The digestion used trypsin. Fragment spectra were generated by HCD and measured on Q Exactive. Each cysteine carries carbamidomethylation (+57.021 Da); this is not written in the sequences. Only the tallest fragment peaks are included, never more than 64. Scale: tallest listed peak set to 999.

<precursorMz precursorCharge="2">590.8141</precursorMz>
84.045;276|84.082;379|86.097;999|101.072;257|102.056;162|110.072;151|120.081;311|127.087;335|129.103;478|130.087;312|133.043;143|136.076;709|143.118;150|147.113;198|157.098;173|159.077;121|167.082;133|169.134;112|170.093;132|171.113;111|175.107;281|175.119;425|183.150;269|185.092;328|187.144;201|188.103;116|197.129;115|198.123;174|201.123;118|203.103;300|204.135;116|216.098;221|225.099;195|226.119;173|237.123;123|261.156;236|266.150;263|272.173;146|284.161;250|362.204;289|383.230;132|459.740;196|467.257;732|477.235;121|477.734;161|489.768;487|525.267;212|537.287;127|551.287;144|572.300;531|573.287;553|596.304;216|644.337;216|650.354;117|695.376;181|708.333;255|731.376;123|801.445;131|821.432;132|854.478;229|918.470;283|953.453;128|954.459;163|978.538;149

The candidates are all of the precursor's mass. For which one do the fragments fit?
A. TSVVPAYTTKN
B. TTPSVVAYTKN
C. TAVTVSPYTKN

Option B: TTPSVVAYTKN.

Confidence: almost certain
Fragment ions: [(84.082, "imm(K-NH3)"), (136.076, "imm(Y)"), (175.107, "a(2)"), (185.092, "b(2)-H2O"), (203.103, "b(2)"), (261.156, "y(2)"), (266.150, "int PSV-H2O"), (284.161, "int PSV"), (362.204, "y(3)"), (383.230, "int PSVV"), (489.768, "y(9)++"), (525.267, "y(4)"), (596.304, "y(5)"), (695.376, "y(6)")]